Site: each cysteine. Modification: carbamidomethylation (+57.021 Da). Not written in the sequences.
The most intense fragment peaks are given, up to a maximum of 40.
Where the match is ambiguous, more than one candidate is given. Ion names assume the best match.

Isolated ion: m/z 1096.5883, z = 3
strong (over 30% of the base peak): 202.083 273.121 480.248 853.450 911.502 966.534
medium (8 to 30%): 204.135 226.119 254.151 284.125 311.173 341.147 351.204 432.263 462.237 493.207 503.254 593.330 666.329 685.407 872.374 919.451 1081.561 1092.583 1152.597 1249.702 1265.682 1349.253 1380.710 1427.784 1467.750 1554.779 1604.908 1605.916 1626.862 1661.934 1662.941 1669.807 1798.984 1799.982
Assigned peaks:
mz,ion
432.263,y3
685.407,y6
911.502,y8
1604.908,y15
1661.934,y16
1798.984,y17
202.083,b2
273.121,b3
493.207,b5
254.151,int(GPV)
284.125,int(PEG)
480.248,int(PEGPV)
666.329,int(PEGPVW)
1605.916,y15 13C
1662.941,y16 13C
1799.982,y17 13C
First choice: SNAYGVAQSVVNLSVHGPPTVSVLPEGPVWVK, probability 90%
Chemical formula: C150H235N39O44
Theoretical neutral mass: 3286.7350 Da
Mass error: +2.4 ppm
Intensity explained: 43%
Backbone bonds with an ion: 9 of 31
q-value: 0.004
Precursor neutral mass: 3286.743 Da

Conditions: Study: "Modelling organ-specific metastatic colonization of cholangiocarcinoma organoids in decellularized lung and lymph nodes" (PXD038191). Taxon: Homo sapiens. Conditions of this sample: material: decellularized lung tissue. The digesting enzyme was trypsin. Peptides were fragmented with HCD and the spectra were recorded on Orbitrap Fusion Lumos.